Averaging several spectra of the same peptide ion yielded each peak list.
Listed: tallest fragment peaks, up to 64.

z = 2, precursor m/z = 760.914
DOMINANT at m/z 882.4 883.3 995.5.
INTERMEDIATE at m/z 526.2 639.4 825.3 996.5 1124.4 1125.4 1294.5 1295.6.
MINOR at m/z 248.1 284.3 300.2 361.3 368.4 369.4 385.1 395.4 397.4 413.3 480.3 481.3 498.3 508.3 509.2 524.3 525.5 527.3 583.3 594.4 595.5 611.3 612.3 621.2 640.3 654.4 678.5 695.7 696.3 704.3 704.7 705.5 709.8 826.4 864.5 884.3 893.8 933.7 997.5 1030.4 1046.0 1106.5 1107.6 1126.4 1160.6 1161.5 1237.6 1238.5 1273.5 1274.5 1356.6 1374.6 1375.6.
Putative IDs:
* ILGLEIGADDYITK, probability 0.99
Monoisotopic mass: 1519.8134 Da
Matched peaks:
m/z 882.4: y8
m/z 995.5: y9
m/z 883.3: y8 isotope
m/z 1124.4: y10
m/z 639.4: b6
m/z 1294.5: y12
m/z 825.3: y7
m/z 996.5: y9 isotope
m/z 526.2: b5
m/z 1125.4: y10 isotope
m/z 1295.6: y12 isotope
m/z 508.3: b5-18
m/z 524.3: y4
m/z 413.3: y7^2+
m/z 611.3: a6
m/z 640.3: b6 isotope
m/z 696.3: b7
m/z 704.3: y13^2+
m/z 997.5: b10
m/z 826.4: y7 isotope
m/z 1106.5: y10-18
m/z 1273.5: b12
m/z 527.3: b5 isotope
m/z 1274.5: b12 isotope
m/z 1237.6: y11
m/z 361.3: y3
m/z 1160.6: b11
m/z 1374.6: b13
m/z 248.1: y2
m/z 678.5: b7-18
m/z 1238.5: y11 isotope
m/z 1161.5: b11 isotope
m/z 1107.6: y10-18 isotope
m/z 1375.6: b13 isotope

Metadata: The sample is from Escherichia coli. Fragmentation used: CID. Expect fragment mass errors of up to 0.5 m/z.